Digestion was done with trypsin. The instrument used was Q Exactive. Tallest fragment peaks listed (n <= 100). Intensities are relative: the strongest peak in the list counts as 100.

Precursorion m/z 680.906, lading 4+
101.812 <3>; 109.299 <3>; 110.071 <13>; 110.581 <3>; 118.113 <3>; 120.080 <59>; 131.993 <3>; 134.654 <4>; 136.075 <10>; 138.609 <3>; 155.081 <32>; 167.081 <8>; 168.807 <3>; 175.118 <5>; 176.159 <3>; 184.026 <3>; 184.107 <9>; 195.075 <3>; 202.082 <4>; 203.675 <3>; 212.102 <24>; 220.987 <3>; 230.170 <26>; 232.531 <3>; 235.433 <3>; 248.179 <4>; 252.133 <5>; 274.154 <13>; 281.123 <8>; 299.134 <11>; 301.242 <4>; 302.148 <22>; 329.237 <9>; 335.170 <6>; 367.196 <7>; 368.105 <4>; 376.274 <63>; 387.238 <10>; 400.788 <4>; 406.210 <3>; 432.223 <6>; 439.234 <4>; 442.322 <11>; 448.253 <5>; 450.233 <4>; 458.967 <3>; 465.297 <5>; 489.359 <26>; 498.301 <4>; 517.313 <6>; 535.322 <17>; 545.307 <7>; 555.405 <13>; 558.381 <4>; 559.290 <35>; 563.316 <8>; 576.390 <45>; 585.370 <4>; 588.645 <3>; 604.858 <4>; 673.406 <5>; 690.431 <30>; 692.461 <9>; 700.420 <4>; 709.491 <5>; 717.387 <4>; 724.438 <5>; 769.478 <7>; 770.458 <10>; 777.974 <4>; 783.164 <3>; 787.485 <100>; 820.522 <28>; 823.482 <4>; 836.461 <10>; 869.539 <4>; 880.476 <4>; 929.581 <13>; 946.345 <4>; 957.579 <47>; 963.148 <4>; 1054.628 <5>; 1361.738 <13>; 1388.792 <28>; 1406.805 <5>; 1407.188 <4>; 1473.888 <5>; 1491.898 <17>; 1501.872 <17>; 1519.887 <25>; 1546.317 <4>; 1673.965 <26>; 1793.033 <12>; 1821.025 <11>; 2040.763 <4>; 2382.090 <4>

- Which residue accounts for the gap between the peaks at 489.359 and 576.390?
  Spacing 87.031 -> serine (S), residue mass 87.032.

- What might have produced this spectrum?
  [TMT6plex]-VILHQHPPGPTIPGFLPNSLK[TMT6plex] (99%)

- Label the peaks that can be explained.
  787.485 -> y5; 376.274 -> y1; 120.080 -> imm(F); 957.579 -> b6; 576.390 -> y3; 155.081 -> internal-PG; 690.431 -> y4; 1388.792 -> b11-H2O; 820.522 -> b5; 489.359 -> y2; 230.170 -> whole tag; 1673.965 -> b14; 1519.887 -> b12; 212.102 -> internal-PN; 302.148 -> internal-PGF; 1501.872 -> b12-H2O; 1491.898 -> a12; 555.405 -> b3; 110.071 -> imm(H); 929.581 -> a6; 1793.033 -> a15; 1821.025 -> b15; 442.322 -> b2; 299.134 -> internal-PNS; 770.458 -> y5-NH3; 329.237 -> b1; 692.461 -> b4; 184.107 -> internal-PN-CO; 563.316 -> internal-PPGPTI; 281.123 -> internal-PNS-H2O; 769.478 -> y5-H2O; 673.406 -> y4-NH3; 252.133 -> internal-PPG; 1054.628 -> b7; 1406.805 -> b11; 604.858 -> b9++; 202.082 -> internal-NS; 301.242 -> a1; 558.381 -> y3-H2O; 450.233 -> internal-PPGPT

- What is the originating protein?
  Failed axon connections homolog (NEMVEDRAFT_v1g98829, A7RZI7), residues 1 to 21.